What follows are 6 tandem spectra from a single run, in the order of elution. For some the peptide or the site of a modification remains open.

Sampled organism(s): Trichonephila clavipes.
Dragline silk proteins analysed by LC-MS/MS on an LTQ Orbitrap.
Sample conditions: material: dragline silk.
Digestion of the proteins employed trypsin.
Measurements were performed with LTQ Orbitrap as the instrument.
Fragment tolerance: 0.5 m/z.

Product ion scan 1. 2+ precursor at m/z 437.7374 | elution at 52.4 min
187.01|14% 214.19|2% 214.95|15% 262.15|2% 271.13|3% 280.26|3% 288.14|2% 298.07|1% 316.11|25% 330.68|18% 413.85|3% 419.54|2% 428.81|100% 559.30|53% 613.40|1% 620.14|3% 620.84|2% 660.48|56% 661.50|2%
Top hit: N(+0.98)VTPSISR
Conf.: more likely than not, 75%
Observed mass: 873.460 Da
Assigned peaks: [(262.15, "y2 +SR"), (559.30, "y5 +PSI"), (280.26, "y5++"), (660.48, "y6 +T"), (330.68, "y6++"), (214.95, "b2 +N(+0.98)V"), (316.11, "b3 +T"), (613.40, "b6 +PSI"), (271.13, "y5-H2O++"), (187.01, "a2"), (288.14, "a3"), (428.81, "precursor-H2O++"), (661.50, "y6 isotope")]

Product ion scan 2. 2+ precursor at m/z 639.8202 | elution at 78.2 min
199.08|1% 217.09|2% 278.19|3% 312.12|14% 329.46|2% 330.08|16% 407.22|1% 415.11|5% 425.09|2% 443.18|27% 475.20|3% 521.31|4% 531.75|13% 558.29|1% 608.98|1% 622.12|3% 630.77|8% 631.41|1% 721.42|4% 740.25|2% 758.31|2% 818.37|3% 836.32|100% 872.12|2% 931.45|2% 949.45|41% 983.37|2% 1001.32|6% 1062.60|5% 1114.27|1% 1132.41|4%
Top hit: DTLIN(+0.98)SINEMK
Conf.: almost certain, 99%
Modified residues: deamidation on N5
Observed mass: 1277.626 Da
Order not fixed by the main ion series: D1-T2, S6-I7
Assigned peaks: [(278.19, "y2 +MK"), (407.22, "y3 +E"), (521.31, "y4 +N"), (721.42, "y6 +SI"), (836.32, "y7 +N(+0.98)"), (949.45, "y8 +I"), (475.20, "y8++"), (1062.60, "y9 +L"), (531.75, "y9++"), (217.09, "b2 +DT"), (330.08, "b3 +L"), (443.18, "b4 +I"), (558.29, "b5 +N(+0.98)"), (758.31, "b7 +SI"), (1001.32, "b9 +NE"), (1132.41, "b10 +M"), (818.37, "y7-H2O"), (931.45, "y8-H2O"), (199.08, "b2-H2O"), (312.12, "b3-H2O"), (425.09, "b4-H2O"), (740.25, "b7-H2O"), (983.37, "b9-H2O"), (415.11, "a4"), (630.77, "precursor-H2O++")]

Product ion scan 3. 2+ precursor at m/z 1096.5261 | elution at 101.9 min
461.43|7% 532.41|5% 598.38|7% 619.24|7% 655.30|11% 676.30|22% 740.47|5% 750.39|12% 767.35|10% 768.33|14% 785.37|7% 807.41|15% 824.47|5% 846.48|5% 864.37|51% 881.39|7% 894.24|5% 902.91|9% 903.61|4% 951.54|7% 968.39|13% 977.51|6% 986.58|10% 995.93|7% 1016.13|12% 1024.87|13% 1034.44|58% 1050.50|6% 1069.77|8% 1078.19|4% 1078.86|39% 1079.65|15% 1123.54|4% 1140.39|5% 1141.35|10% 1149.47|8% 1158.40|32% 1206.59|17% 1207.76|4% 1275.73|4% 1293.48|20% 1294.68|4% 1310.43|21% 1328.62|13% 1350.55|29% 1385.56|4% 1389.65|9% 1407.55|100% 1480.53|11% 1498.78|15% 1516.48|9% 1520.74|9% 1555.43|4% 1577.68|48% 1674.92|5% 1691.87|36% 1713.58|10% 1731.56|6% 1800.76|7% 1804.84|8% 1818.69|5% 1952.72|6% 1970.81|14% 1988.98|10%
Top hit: GSGWLNGLGGSGN(+0.98)GLGMGSASGLGK
Conf.: almost certain, 99%
Modified residues: deamidation on N13
Observed mass: 2191.038 Da
Order not fixed by the main ion series: G1-S2, A20-S21, G22-L23, G24-K25
Assigned peaks: [(532.41, "y6"), (619.24, "y7 +S"), (676.30, "y8 +G"), (807.41, "y9 +M"), (864.37, "y10 +G"), (977.51, "y11 +L"), (1034.44, "y12 +G"), (1149.47, "y13 +N(+0.98)"), (1206.59, "y14 +G"), (1293.48, "y15 +S"), (1350.55, "y16 +G"), (1407.55, "y17 +G"), (1520.74, "y18 +L"), (1577.68, "y19 +G"), (1691.87, "y20 +N"), (1804.84, "y21 +L"), (902.91, "y21++"), (995.93, "y22++ +W"), (1024.87, "y23++ +G"), (785.37, "b8"), (986.58, "b11 +GGS"), (1158.40, "b13 +GN(+0.98)"), (1328.62, "b15 +GL"), (1385.56, "b16 +G"), (1516.48, "b17 +M"), (1818.69, "b21"), (1988.98, "b23 +GL"), (1389.65, "y17-H2O"), (598.38, "b6-NH3"), (655.30, "b7-NH3"), (767.35, "b8-H2O"), (768.33, "b8-NH3"), (824.47, "b9-H2O"), (881.39, "b10-H2O"), (968.39, "b11-H2O"), (1140.39, "b13-H2O"), (1141.35, "b13-NH3"), (1310.43, "b15-H2O"), (1713.58, "b20-H2O"), (1800.76, "b21-H2O"), (1970.81, "b23-H2O"), (1207.76, "y14 isotope")]

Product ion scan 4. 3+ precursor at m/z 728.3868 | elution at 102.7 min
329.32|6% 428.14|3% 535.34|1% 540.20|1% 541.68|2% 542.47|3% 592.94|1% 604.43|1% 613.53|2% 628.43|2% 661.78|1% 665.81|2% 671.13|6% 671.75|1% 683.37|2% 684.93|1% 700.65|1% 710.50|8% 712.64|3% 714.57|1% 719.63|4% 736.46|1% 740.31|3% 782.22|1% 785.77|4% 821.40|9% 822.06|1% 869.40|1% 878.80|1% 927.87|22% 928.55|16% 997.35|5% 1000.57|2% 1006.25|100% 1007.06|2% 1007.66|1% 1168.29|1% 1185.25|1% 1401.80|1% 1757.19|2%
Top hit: ISGGPSSQITSAVSQAVANVRPG
Conf.: highly likely, 90%
Modified residues: none
Observed mass: 2182.139 Da
Order not fixed by the main ion series: I1-T10, S11-A16, N19-V20, P22-G23
Assigned peaks: [(329.32, "y3 +RPG"), (542.47, "y5 +NV"), (613.53, "y6 +A"), (712.64, "y7 +V"), (928.55, "b10"), (821.40, "b18++"), (927.87, "b20++ +NV"), (1006.25, "b21++ +R"), (997.35, "b21-H2O++")]

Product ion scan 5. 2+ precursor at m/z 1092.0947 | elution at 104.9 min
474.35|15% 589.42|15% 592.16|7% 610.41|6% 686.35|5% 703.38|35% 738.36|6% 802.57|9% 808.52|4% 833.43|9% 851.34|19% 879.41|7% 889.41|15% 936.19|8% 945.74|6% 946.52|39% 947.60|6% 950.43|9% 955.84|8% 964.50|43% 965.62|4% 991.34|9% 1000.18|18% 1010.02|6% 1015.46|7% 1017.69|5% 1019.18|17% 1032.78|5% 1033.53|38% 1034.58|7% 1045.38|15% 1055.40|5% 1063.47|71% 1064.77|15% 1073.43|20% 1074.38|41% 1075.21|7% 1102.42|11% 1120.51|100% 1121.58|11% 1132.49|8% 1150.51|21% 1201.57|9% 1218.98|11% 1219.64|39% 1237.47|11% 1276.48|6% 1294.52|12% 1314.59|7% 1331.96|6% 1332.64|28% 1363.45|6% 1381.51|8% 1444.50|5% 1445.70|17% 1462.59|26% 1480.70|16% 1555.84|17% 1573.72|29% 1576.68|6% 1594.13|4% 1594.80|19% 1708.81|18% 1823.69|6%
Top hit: AIAGPTVQILVSSGSVNN(+0.98)NNVK
Conf.: about even, 40%
Other contenders: AIAGPTVQILVSSGSVNNN(+0.98)NVK (less likely, 30%); AIAGPTVQILVSSGSVNNNN(+0.98)VK (less likely, 25%)
Observed mass: 2182.175 Da
Assigned peaks, taking the likeliest candidate: [(474.35, "y4"), (589.42, "y5 +N(+0.98)"), (703.38, "y6 +N"), (802.57, "y7 +V"), (889.41, "y8 +S"), (1033.53, "y10 +SG"), (1120.51, "y11 +S"), (1219.64, "y12 +V"), (1332.64, "y13 +L"), (1445.70, "y14 +I"), (1573.72, "y15 +Q"), (936.19, "y18++ +PTV"), (1000.18, "y20++ +AG"), (738.36, "b8"), (851.34, "b9 +I"), (964.50, "b10 +L"), (1063.47, "b11 +V"), (1150.51, "b12 +S"), (1237.47, "b13 +S"), (1294.52, "b14 +G"), (1381.51, "b15 +S"), (1480.70, "b16 +V"), (1594.80, "b17 +N"), (1823.69, "b19 +N(+0.98)N"), (686.35, "y6-NH3"), (1015.46, "y10-H2O"), (1102.42, "y11-H2O"), (1201.57, "y12-H2O"), (1314.59, "y13-H2O"), (1555.84, "y15-H2O"), (592.16, "b7-H2O"), (833.43, "b9-H2O"), (1132.49, "b12-H2O"), (1276.48, "b14-H2O"), (1462.59, "b16-H2O"), (1576.68, "b17-H2O"), (946.52, "y9 or b10-H2O"), (965.62, "b10 isotope"), (1034.58, "y10 isotope"), (1121.58, "y11 isotope")]

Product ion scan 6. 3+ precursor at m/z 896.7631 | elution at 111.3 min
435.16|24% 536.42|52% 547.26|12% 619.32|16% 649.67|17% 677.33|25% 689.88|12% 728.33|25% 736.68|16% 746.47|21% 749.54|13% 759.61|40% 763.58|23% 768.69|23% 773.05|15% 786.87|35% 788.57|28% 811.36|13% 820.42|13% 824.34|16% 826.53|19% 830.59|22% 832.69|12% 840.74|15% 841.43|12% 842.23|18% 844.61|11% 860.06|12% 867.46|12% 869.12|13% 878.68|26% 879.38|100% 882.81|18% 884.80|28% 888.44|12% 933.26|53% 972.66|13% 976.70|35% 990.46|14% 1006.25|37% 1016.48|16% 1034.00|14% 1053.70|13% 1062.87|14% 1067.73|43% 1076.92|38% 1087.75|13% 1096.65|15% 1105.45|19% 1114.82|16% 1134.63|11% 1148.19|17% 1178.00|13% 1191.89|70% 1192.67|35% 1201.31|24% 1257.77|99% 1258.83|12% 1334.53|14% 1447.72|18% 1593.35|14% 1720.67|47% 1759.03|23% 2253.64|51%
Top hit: GYGGGSGAAAASVAAGEGGSGSGGASSITFIR picked at isotope +1
Conf.: highly likely, 90%
Modified residues: none
Observed mass: 2687.267 Da (M+1 peak)
Order not fixed by the main ion series: G1-S6, G7-A10, S12-V13, A14-E17, G18-S20, G21-S22, G24-A25, S27-I28, F30-R32
Assigned peaks: [(435.16, "y3 +FIR"), (536.42, "y4 +T"), (677.33, "y15++"), (841.43, "y19++"), (1105.45, "y26++"), (749.54, "b10"), (820.42, "b11 +A"), (1334.53, "b17"), (768.69, "b20++ +GGS"), (840.74, "b22++ +GS"), (869.12, "b23++ +G"), (933.26, "b25++ +GA"), (976.70, "b26++ +S"), (990.46, "y10-H2O"), (1134.63, "y12-H2O"), (759.61, "b20-H2O++"), (860.06, "b23-H2O++"), (888.44, "b24-H2O++"), (1191.89, "b30-H2O++"), (879.38, "a12"), (1067.73, "b28-H2O++ or y25-H2O++"), (1076.92, "y25++ or b28++")]